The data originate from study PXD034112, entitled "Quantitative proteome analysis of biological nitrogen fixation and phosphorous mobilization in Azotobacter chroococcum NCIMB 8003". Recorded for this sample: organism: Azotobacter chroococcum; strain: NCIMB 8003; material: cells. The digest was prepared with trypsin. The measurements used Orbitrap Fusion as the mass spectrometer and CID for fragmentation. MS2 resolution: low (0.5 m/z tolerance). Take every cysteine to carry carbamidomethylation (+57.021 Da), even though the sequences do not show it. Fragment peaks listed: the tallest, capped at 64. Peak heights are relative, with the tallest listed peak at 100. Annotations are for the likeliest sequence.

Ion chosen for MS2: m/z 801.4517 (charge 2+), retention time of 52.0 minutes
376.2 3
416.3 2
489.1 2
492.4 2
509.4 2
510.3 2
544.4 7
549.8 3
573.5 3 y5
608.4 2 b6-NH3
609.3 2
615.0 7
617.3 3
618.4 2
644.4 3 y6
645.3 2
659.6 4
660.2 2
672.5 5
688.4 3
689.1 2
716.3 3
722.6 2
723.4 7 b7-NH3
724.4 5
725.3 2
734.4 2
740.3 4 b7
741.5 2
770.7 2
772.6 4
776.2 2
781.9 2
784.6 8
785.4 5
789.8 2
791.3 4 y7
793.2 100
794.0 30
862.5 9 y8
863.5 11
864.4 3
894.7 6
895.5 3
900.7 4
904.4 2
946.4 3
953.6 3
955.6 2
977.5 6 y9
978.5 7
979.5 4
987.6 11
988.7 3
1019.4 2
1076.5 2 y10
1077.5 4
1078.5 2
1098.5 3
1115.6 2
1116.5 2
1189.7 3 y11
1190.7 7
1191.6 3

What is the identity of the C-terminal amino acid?
R, that is, arginine.

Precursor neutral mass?
Evaluating 2 × (m/z − 1.00728) gives 1600.889 Da.

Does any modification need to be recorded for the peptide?
No reportable modification.

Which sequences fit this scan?
QVGKLVDAFANQVGR
How sure: 0.99
Runners-up: n/a

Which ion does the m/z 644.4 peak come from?
Peak m/z 644.4 -> y6: the last 6 residues (ANQVGR), charge 1+.